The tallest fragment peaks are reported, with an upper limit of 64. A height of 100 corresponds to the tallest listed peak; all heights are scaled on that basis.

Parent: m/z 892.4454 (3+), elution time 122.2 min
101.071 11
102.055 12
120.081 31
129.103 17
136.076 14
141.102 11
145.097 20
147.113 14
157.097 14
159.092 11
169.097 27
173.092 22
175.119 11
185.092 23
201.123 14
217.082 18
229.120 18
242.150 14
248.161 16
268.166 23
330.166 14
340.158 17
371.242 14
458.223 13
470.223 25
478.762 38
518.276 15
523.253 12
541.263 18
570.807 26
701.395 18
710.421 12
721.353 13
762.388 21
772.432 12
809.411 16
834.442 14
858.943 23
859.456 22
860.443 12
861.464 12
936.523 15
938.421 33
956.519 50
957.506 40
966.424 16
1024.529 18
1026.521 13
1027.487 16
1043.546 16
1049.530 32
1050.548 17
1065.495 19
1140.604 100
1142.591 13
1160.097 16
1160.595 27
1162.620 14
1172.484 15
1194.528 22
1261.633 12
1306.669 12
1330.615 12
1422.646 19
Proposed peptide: TGGPEVFDYVEIDLPSPSAGEVQIR, 0.99
Theoretical neutral mass: 2674.3126 Da
Mass error: +0.7 ppm
Cleavages seen: 11 of 24
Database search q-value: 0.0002
Order not shown by the fragments: T1-V6, F7-Y9, I12-D13, P17-S18, G20-I24
Identified fragments:
m/z 101.071: immonium Q
m/z 102.055: immonium E
m/z 120.081: immonium F
m/z 136.076: immonium Y
m/z 175.119: y1
m/z 478.762: y9++
m/z 523.253: b6-H2O
m/z 541.263: b6
m/z 570.807: y11++
m/z 701.395: y6
m/z 772.432: y7
m/z 938.421: a9
m/z 956.519: y9
m/z 966.424: b9
m/z 1026.521: y10-NH3
m/z 1043.546: y10
m/z 1065.495: b10
m/z 1140.604: y11
m/z 1194.528: b11
m/z 1422.646: b13

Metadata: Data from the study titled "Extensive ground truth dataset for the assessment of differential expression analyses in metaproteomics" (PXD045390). Digestion enzyme: trypsin. Fragmentation: HCD; instrument: Orbitrap Exploris 480.